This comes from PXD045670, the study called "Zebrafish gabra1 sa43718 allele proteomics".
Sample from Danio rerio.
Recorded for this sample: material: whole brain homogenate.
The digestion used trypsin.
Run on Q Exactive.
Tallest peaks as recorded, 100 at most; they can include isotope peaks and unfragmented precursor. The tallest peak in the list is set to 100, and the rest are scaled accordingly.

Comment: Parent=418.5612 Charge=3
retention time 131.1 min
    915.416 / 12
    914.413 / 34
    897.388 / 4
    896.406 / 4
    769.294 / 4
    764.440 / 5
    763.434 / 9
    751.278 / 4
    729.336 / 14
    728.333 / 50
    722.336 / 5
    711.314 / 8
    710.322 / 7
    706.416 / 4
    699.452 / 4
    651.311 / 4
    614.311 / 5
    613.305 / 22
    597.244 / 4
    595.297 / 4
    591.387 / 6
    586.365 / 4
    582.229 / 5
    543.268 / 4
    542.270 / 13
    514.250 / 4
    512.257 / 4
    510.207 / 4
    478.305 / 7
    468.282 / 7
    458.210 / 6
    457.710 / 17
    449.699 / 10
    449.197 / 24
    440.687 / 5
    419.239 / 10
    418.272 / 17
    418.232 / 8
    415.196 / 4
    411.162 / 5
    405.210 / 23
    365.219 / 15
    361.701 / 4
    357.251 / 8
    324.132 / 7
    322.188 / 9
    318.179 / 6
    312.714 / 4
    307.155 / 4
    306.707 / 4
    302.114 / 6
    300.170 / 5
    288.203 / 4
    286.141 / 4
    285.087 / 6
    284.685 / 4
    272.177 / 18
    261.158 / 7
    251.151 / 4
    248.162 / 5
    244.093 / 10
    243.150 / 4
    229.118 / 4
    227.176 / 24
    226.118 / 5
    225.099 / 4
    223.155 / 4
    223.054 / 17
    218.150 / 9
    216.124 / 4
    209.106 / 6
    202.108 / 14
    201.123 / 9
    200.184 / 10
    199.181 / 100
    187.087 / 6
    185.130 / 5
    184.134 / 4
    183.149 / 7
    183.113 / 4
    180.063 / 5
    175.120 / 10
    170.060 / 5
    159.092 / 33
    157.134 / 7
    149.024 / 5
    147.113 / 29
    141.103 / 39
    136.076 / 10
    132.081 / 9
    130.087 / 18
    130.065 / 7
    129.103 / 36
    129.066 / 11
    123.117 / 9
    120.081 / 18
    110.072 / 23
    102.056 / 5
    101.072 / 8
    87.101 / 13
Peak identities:
- y1, 147.113
- y2, 261.158
- y3, 318.179
- y4, 405.210
- y5, 542.270
- y6, 613.305
- y6++, 307.155
- y7, 728.333
- y8, 914.413
- y8++, 457.710
- y9++, 514.250
- b2, 227.176
- y1-H2O, 129.103
- y1-NH3, 130.087
- y6-H2O, 595.297
- y7-H2O, 710.322
- y8-H2O, 896.406
- y8-NH3, 897.388
- y8-NH3++, 449.197
- a2, 199.181
- internal-HS, 225.099
- internal-IW-CO, 272.177
- internal-IW, 300.170
- internal-WD, 302.114
- internal-DAH, 324.132
- internal-DAHS, 411.162
- internal-IWD, 415.196
- internal-WDAH, 510.207
- Imm-H, 110.072
- Imm-W, 159.092
- a2 isotope, 200.184
- y8-NH3++ isotope, 449.699
- y8++ isotope, 458.210
- y5 isotope, 543.268
- y6 isotope, 614.311
- y7 isotope, 729.336
- y8 isotope, 915.416
Call: LLIWDAHSGNK
Est. probability: 0.99
Modified residues: none; Theoretical neutral mass: 1252.6564 Da; Bonds covered: 9 of 10; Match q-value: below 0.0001; Order taken from the database: none